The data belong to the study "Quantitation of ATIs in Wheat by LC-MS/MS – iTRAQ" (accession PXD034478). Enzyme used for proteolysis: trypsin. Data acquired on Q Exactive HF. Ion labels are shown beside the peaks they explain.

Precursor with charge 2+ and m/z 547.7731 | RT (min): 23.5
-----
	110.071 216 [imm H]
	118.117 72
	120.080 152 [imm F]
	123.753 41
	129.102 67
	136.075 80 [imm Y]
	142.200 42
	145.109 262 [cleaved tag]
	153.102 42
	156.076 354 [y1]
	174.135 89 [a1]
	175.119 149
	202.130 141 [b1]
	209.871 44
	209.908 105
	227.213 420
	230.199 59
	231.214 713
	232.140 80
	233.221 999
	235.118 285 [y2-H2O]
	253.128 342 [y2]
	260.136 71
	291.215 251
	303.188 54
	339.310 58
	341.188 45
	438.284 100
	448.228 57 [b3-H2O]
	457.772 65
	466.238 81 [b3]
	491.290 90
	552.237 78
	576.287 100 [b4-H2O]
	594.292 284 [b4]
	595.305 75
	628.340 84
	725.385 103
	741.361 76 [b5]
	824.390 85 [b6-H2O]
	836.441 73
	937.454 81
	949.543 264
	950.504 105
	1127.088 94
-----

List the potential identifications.
[iTRAQ4plex]-GYTQFTPH, very strong

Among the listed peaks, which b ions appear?
b1, b3, b4 and b5.

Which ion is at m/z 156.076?
You are looking at y1 at m/z 156.076, which corresponds to the last residue (H), charge 1+.